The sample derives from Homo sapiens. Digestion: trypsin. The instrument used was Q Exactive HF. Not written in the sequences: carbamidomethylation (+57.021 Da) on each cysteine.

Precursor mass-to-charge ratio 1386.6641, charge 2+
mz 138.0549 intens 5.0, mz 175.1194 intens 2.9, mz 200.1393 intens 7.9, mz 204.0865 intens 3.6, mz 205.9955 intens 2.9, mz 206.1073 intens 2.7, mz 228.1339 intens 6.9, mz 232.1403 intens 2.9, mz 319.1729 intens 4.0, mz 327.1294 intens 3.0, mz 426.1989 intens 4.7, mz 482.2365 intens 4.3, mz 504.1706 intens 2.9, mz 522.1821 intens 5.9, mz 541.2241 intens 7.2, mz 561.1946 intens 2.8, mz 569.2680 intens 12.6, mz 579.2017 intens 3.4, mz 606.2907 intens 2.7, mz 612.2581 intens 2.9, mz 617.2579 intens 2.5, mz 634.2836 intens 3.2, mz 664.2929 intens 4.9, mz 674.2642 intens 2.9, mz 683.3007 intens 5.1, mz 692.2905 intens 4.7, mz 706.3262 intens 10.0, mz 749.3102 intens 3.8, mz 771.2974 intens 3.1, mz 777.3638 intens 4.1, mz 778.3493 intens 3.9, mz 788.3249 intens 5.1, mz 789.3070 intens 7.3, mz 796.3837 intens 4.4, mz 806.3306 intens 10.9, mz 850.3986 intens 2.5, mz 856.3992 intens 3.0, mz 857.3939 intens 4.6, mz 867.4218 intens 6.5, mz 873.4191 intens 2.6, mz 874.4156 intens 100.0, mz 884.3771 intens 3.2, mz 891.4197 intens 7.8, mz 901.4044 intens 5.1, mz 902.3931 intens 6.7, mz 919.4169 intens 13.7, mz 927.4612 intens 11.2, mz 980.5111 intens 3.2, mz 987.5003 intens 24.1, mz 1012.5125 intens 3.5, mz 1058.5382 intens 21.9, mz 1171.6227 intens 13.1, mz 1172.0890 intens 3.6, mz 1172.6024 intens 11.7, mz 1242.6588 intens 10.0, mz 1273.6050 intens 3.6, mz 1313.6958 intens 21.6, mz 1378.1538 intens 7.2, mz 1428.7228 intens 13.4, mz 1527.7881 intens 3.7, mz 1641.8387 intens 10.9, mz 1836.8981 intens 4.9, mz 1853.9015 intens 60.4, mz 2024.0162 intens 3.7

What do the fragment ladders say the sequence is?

The precursor at m/z 1386.6641, charge 2+, has a neutral mass of 2771.314 Da.

Start at 19.018 (water plus a proton) and follow the y series from the C-terminus:
y1 175.1194: +156.1016 = R
y2 232.1403: +57.0209 = G
y3 319.1729: +87.0326 = S
y4 482.2365: +163.0636 = Y
y5 569.2680: +87.0315 = S
y6 706.3262: +137.0582 = H
y7 777.3638: +71.0376 = A
y8 874.4156: +97.0518 = P
y9 987.5003: +113.0847 = L/I
y10 1058.5382: +71.0379 = A
y11 1171.6227: +113.0845 = L/I
y12 1242.6588: +71.0361 = A
y13 1313.6958: +71.0370 = A
y14 1428.7228: +115.0270 = D
y15 1527.7881: +99.0653 = V
y16 1641.8387: +114.0506 = N
y18 1853.9015: +212.0628 = a mass that would fit D + P
y20 2024.0162: +170.1147 = a mass that would fit A + V, or G + L/I
Gap from the last y ion to MH+: 748.30 = residues not identified by this step

We read the b series from the N-terminus, starting from a proton (1.007):
b2 228.1339: +227.1266 = a mass that would fit A + R, or L/I + N, or Q + V
b 634.2836: +406.1497 = residues not identified by this step
b 749.3102: +115.0266 = D
b 806.3306: +57.0204 = G
b 919.4169: +113.0863 = L/I

These singly charged ions give only part of the sequence: [227.1266 Da][406.1497 Da]DGL[212.0628 Da]NVDAALALPAHSYSGR. L is written for L/I.

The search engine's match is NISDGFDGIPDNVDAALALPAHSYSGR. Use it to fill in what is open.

- NI: calculated 227.127, observed 227.1266
- SDGF: calculated 406.149, observed 406.1497
- PD: calculated 212.080, observed 212.0628
The whole peptide comes to 2771.315 Da, against 2771.314 measured.

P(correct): 0.99
Assigned peaks: 175.1194 (y1), 200.1393 (a2), 228.1339 (b2), 232.1403 (y2), 319.1729 (y3), 327.1294 (internal-PDN), 426.1989 (internal-PDNV), 482.2365 (y4), 541.2241 (internal-PDNVD), 569.2680 (y5), 606.2907 (a6), 612.2581 (internal-PDNVDA), 617.2579 (b6-NH3), 634.2836 (b6), 706.3262 (y6), 749.3102 (b7), 777.3638 (y7), 788.3249 (b8-H2O), 789.3070 (b8-NH3), 806.3306 (b8), 856.3992 (y8-H2O), 857.3939 (y8-NH3), 874.4156 (y8), 891.4197 (a9), 901.4044 (b9-H2O), 902.3931 (b9-NH3), 919.4169 (b9), 927.4612 (y18++), 987.5003 (y9), 1012.5125 (y20++), 1058.5382 (y10), 1171.6227 (y11), 1242.6588 (y12), 1313.6958 (y13), 1378.1538 (precursor-NH3++), 1428.7228 (y14), 1527.7881 (y15), 1641.8387 (y16), 1836.8981 (y18-NH3), 1853.9015 (y18), 2024.0162 (y20)